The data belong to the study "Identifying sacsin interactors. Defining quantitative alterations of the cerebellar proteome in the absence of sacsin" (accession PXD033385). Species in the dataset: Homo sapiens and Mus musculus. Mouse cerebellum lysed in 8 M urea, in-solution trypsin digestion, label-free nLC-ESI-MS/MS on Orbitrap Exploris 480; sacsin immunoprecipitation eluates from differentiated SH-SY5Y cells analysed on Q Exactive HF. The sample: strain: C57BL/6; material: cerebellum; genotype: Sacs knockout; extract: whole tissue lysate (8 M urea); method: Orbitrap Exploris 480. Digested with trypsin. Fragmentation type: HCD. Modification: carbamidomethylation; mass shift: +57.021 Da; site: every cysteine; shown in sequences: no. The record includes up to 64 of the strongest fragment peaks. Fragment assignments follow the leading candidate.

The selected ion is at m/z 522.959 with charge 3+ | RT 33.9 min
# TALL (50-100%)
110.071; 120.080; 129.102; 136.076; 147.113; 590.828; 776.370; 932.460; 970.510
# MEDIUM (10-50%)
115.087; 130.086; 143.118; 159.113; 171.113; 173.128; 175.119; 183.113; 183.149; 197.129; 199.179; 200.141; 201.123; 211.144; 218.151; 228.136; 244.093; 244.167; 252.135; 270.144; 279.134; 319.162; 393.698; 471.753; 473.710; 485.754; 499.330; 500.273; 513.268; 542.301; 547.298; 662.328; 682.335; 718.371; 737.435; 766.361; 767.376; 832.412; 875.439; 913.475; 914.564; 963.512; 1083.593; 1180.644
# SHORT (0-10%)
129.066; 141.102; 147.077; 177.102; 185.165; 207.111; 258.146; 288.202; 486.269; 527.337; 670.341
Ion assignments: 147.113: y1 +K, 218.151: y2 +A, 970.510: y9, 485.754: y9^2, 1083.593: y10 +I, 542.301: y10^2, 1180.644: y11 +P, 590.828: y11^2, 201.123: b2 +IS, 129.102: y1-18, 130.086: y1-17, 200.141: y2-18, 183.113: b2-18, 270.144: b3-18, 173.128: a2, 682.335: PIGYNH internal, 110.071: imm. H, 136.076: imm. Y
Candidate: ISSVPIGYNHPALAK - 0.99
Modified residues: none | Formula: C72H115N19O20 | Share of listed intensity explained: 45% | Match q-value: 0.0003 | Source protein: 4-aminobutyrate aminotransferase, mitochondrial (Abat, P61922) | Residues: 100-114